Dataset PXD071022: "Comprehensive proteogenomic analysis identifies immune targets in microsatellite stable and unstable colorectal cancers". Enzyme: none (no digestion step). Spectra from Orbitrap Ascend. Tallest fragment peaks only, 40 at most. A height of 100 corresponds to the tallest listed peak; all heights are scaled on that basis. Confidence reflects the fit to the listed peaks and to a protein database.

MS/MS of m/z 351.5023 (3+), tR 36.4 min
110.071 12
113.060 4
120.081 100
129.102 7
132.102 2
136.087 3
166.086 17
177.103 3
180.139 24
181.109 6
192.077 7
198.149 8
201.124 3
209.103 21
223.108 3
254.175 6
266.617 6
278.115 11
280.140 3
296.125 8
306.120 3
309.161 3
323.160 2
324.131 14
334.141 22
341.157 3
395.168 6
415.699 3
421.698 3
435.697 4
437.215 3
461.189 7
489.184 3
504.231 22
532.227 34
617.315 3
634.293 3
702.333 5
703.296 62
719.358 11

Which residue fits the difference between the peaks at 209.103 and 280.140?
The spacing of 71.037 matches alanine (A), whose residue mass is 71.037.

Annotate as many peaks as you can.
y1 +F 166.086, y2 +G 223.108, b2 +AH 209.103, b3 +A 280.140, b4 +D 395.168, b5 +H 532.227, b5++ 266.617, b6++ +I 323.160, b7 +G 702.333, b8++ +Q 415.699, y3-NH3 334.141, b9-NH3++ 435.697, a2 181.109, a5 504.231, internal HAD 324.131, internal ADHI 437.215, internal HADH 461.189, Imm-H 110.071, Imm-F 120.081

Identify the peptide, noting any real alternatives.
AHADHIGQGF
Probability: 99%

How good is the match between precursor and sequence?
Using the theoretical m/z of 351.5018, one obtains an error of +1.4 ppm.